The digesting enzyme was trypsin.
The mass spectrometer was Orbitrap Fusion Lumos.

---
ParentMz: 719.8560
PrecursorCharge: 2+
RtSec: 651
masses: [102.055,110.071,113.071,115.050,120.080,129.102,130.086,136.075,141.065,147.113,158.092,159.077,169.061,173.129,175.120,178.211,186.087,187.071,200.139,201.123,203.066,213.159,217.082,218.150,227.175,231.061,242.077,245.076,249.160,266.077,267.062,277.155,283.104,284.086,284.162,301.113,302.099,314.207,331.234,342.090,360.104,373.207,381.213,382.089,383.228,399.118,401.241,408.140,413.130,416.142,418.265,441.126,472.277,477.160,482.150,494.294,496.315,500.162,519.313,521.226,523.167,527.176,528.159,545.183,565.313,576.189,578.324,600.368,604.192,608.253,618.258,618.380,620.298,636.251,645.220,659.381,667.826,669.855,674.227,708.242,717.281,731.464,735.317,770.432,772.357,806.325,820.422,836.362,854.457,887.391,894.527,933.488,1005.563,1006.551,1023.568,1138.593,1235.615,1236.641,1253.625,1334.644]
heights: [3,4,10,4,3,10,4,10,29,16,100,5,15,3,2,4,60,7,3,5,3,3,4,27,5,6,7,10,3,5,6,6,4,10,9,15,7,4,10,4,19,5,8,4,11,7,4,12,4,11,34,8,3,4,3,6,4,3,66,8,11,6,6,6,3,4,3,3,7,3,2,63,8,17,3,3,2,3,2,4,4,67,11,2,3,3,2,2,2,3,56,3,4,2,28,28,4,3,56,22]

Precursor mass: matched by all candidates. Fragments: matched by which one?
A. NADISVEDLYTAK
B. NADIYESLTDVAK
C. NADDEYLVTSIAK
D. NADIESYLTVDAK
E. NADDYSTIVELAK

The answer is C.

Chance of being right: 99%
Annotated peaks:
- 147.113: y1+
- 218.150: y2+
- 331.234: y3+
- 418.265: y4+
- 519.313: y5+
- 618.380: y6+
- 731.464: y7+
- 894.527: y8+
- 1023.568: y9+
- 1138.593: y10+
- 1253.625: y11+
- 186.087: b2+
- 301.113: b3+
- 416.142: b4+
- 545.183: b5+
- 708.242: b6+
- 129.102: y1-H2O+
- 130.086: y1-NH3+
- 200.139: y2-H2O+
- 201.123: y2-NH3+
- 314.207: y3-NH3+
- 401.241: y4-NH3+
- 600.368: y6-H2O+
- 1005.563: y9-H2O+
- 1006.551: y9-NH3+
- 1235.615: y11-H2O+
- 169.061: b2-NH3+
- 283.104: b3-H2O+
- 284.086: b3-NH3+
- 399.118: b4-NH3+
- 527.176: b5-H2O+
- 528.159: b5-NH3+
- 158.092: a2+
- 159.077: AD-CO internal
- 187.071: AD internal
- 203.066: DD-CO internal
- 213.159: LV internal
- 217.082: DE-CO internal
- 231.061: DD internal
- 245.076: DE internal
- 249.160: YL-CO internal
- 277.155: YL internal
- 302.099: ADD internal
- 342.090: DDE-H2O internal
- 360.104: DDE internal
- 373.207: TSIA internal
- 408.140: DEY internal
- 521.226: DEYL internal
- 523.167: DDEY internal
- 102.055: Imm-E
- 136.075: Imm-Y